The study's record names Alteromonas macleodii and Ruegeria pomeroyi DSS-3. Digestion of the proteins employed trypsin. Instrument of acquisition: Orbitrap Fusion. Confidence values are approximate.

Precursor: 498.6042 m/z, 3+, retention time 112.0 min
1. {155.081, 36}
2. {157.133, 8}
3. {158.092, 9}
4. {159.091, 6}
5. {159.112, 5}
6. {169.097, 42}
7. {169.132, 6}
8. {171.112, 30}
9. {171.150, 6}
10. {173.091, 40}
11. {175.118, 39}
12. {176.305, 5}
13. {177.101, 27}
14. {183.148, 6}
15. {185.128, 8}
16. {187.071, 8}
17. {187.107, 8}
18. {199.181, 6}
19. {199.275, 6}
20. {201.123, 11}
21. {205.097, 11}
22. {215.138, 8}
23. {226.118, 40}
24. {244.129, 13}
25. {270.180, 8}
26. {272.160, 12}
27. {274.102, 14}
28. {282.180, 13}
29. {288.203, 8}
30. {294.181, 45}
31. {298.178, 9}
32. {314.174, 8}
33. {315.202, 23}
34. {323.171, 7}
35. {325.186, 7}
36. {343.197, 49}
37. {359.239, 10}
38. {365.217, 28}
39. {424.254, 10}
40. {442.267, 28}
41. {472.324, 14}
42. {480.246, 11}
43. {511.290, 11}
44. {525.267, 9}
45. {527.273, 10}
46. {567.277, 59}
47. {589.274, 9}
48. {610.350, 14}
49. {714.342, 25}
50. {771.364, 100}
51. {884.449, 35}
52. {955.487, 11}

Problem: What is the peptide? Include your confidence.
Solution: ATAVVPALGFSDAFK
Estimated confidence: 99%
Runners-up: none in contention

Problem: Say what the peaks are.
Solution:
| m/z | ion |
|---|---|
| 771.364 | y7 |
| 567.277 | y5 |
| 343.197 | b4 |
| 294.181 | y2 |
| 169.097 | int. PA |
| 173.091 | b2 |
| 226.118 | b3-18 |
| 155.081 | b2-18 |
| 884.449 | y8 |
| 171.112 | int. AV |
| 442.267 | b5 |
| 365.217 | y3 |
| 177.101 | int. GF-28 |
| 714.342 | y6 |
| 315.202 | a4 |
| 274.102 | int. SDA |
| 610.350 | b7 |
| 282.180 | int. PAL |
| 244.129 | b3 |
| 272.160 | int. TAV |
| 955.487 | y9 |
| 480.246 | y4 |
| 205.097 | int. GF |
| 424.254 | b5-18 |
| 185.128 | int. AL |
| 187.071 | int. DA |
| 270.180 | int. AVV |
| 157.133 | int. AL-28 |
| 325.186 | b4-18 |

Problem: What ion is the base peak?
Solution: Peak m/z 771.364 -> y7: the last 7 residues (GFSDAFK), charge 1+.